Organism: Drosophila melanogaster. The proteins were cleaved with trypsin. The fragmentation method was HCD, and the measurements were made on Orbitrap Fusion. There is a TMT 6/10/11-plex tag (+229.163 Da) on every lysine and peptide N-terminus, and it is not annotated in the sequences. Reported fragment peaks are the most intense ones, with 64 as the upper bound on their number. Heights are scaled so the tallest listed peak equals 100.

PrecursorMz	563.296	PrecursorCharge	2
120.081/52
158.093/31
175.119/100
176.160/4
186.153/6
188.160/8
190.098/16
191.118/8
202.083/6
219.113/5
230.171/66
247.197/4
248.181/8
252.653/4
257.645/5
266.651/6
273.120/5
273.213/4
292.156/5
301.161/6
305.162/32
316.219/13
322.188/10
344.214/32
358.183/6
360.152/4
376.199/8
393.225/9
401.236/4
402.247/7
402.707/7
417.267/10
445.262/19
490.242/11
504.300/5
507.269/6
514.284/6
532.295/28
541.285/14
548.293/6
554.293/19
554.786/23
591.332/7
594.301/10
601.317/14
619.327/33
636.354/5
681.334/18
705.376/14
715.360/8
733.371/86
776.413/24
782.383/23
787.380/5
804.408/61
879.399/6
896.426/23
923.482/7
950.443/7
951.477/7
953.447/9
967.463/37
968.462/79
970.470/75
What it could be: {"NTSSNAFR": "high"}
Modified residues: only the fixed ones; Monoisotopic mass: 1124.5777 Da; Backbone bonds with an ion: 7 of 7; Neutral mass: 1124.577 Da
Peak labels: 120.081: imm(F); 158.093: y(1)-17; 175.119: y(1); 191.118: int. AF-28; 202.083: int. SN; 219.113: int. AF; 230.171: cleaved tag; 273.120: int. SNA; 305.162: y(2)-17; 316.219: a(1); 322.188: y(2); 344.214: b(1); 360.152: int. SSNA; 376.199: y(3)-17; 393.225: y(3); 417.267: a(2); 445.262: b(2); 490.242: y(4)-17; 504.300: a(3); 507.269: y(4); 514.284: b(3)-18; 532.295: b(3); 554.293: prec-18^2+; 554.786: prec-17^2+; 591.332: a(4); 594.301: y(5); 601.317: b(4)-18; 619.327: b(4); 681.334: y(6); 705.376: a(5); 715.360: b(5)-18; 733.371: b(5); 776.413: a(6); 782.383: y(7); 787.380: b(6)-17; 804.408: b(6); 923.482: a(7); 951.477: b(7)